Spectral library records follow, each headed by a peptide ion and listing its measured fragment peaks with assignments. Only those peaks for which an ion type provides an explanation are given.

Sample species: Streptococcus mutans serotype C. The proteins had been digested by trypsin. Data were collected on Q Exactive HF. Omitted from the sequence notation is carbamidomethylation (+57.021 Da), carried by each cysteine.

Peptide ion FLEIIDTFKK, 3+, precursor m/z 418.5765
(102.056, 5%) Imm-E
(120.081, 100%) Imm-F
(129.102, 26%) y1-18
(130.086, 2%) y1-17
(147.113, 7%) y1
(201.123, 1%) int(ID-28)
(215.139, 29%) int(LE-28)
(229.119, 2%) int(ID)
(233.165, 32%) a2
(243.134, 14%) int(LE)
(261.159, 9%) b2
(275.208, 7%) y2
(276.171, 8%) int(FK)
(312.157, 1%) int(IDT-18)
(330.166, 3%) int(IDT)
(390.202, 6%) b3
(422.278, 4%) y3
(488.279, 2%) y8-18^2
(523.323, 8%) y4
(638.350, 17%) y5
(733.423, 1%) y6-18
(751.437, 16%) y6
(864.515, 4%) y7
Assignment confidence: 99%

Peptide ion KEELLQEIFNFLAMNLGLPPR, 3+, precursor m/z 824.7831
(175.119, 20%) y1
(261.162, 6%) int(IF)
(262.118, 11%) int(FN)
(352.199, 13%) y3-17
(369.223, 100%) y3
(539.327, 44%) y5
(613.355, 9%) b5
(652.417, 9%) y6
(766.459, 13%) y7
(870.460, 8%) b7
(897.492, 24%) y8
(968.535, 51%) y9
(983.542, 13%) b8
(1081.613, 8%) y10
(1082.608, 9%) y10 isotope
(1244.661, 20%) b10
Assignment confidence: 99%

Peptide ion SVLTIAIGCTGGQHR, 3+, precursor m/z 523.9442
(110.072, 24%) Imm-H
(157.133, 32%) int(IA-28)
(159.113, 100%) a2
(175.119, 20%) y1
(185.128, 23%) int(IA)
(187.107, 44%) b2
(187.144, 32%) int(LT-28)
(215.139, 33%) int(LT)
(286.176, 16%) int(TIA)
(436.691, 15%) y8^2
(528.754, 12%) y10^2
(554.277, 23%) y5
(655.326, 29%) y6
(815.359, 19%) y7
(872.378, 92%) y8
(985.461, 32%) y9
(1056.496, 26%) y10
Assignment confidence: 99%

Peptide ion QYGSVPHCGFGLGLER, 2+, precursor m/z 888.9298
(175.120, 6%) y1
(207.125, 8%) int(PH-28)
(235.119, 17%) int(PH)
(264.134, 9%) a2
(275.104, 7%) b2-17
(292.129, 6%) b2
(418.171, 9%) b4-18
(419.161, 8%) b4-17
(436.182, 3%) b4
(474.269, 3%) y4
(517.241, 6%) b5-18
(573.279, 9%) y10^2
(621.807, 15%) y11^2
(644.375, 6%) y6
(848.464, 16%) y8
(879.918, 8%) p-18^2
(880.420, 11%) p-17^2
(1008.494, 27%) y9
(1145.557, 10%) y10
(1225.567, 5%) y11-17
(1242.605, 100%) y11
(1341.661, 3%) y12
Assignment confidence: 99%